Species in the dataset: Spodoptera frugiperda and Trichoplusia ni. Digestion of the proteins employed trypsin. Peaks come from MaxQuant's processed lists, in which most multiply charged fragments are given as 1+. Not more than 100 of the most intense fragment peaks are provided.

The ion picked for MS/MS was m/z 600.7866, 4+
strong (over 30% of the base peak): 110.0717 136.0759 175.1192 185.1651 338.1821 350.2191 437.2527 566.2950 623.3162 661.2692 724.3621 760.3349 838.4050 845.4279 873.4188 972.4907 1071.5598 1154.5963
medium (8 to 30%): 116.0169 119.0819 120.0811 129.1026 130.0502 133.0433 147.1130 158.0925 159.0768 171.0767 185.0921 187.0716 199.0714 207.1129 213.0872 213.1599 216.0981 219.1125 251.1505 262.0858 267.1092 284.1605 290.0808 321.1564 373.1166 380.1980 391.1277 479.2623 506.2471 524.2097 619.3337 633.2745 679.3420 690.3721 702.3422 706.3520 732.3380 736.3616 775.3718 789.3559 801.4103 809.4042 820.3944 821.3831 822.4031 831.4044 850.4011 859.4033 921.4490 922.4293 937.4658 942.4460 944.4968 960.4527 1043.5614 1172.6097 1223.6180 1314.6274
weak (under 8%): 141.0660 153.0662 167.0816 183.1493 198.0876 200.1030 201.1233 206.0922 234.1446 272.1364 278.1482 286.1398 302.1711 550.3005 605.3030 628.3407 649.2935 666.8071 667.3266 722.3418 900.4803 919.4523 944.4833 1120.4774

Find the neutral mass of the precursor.
2399.117 Da, obtained as 4 × (m/z − 1.00728).

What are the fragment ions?
- 110.0717: imm H
- 133.0433: imm C(cam)
- 136.0759: imm Y
- 141.0660: TG-H2O internal
- 158.0925: y1-NH3
- 159.0768: TG internal
- 175.1192: y1
- 185.1651: a2
- 187.0716: EG internal
- 198.0876: TN-H2O internal
- 201.1233: VT internal
- 213.1599: b2
- 216.0981: TN internal
- 251.1505: LH internal
- 262.0858: TC[Carbamidomethyl] internal
- 267.1092: HE internal
- 286.1398: GEV internal
- 290.0808: C[Carbamidomethyl]E internal
- 321.1564: y2-NH3
- 338.1821: y2
- 350.2191: b3
- 373.1166: TC[Carbamidomethyl]E-H2O internal
- 391.1277: TC[Carbamidomethyl]E internal
- 437.2527: y3
- 479.2623: b4
- 550.3005: b5
- 566.2950: y4
- 605.3030: y5-H2O
- 623.3162: y5
- 679.3420: b6
- 706.3520: y6-H2O
- 722.3418: b13-H2O++
- 724.3621: y6
- 736.3616: b7
- 820.3944: y7-H2O
- 821.3831: y7-NH3
- 838.4050: y7
- 845.4279: a8
- 873.4188: b8
- 921.4490: y8-H2O
- 922.4293: y8-NH3
- 944.4968: a9
- 972.4907: b9
- 1043.5614: a10
- 1071.5598: b10
- 1154.5963: b11-H2O
- 1172.6097: b11
- 1314.6274: b12-H2O

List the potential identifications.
{"VLHEAEGHVVTC[Carbamidomethyl]ETNTGEVYR": 0.99}

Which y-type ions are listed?
y1, y2, y3, y4, y5, y6 and y7.

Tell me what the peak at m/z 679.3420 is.
That peak, m/z 679.3420, is b6: the first 6 residues (VLHEAE), charge 1+.